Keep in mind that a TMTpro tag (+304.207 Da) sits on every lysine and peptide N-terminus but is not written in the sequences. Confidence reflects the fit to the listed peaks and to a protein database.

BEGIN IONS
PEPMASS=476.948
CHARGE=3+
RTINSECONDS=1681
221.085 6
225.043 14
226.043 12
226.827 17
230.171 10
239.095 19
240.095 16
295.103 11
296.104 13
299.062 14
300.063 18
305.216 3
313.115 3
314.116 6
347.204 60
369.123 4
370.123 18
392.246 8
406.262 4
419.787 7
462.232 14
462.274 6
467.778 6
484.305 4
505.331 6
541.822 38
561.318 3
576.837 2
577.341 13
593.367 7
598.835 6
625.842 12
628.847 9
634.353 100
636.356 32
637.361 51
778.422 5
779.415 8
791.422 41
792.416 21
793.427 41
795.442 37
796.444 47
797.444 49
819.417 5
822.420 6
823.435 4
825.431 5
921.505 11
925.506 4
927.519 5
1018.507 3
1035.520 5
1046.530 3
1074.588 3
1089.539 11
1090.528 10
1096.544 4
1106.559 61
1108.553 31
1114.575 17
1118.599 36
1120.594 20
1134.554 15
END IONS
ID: TKEDATR
Assignment confidence: 90%
Close rivals: none in contention
Mods: only the fixed ones
Intensity explained: 13%
Bonds covered: 5 of 6
Fragment ions: 347.204 (y(3)) | 541.822 (b(4)(2+)) | 462.232 (y(4)) | 577.341 (b(5)(2+)) | 419.787 (b(2)(2+)) | 406.262 (b(1)) | 484.305 (b(3)(2+)) | 305.216 (cleaved tag)

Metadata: Cleavage enzyme: trypsin. Mass spectrometer used: Orbitrap Fusion Lumos.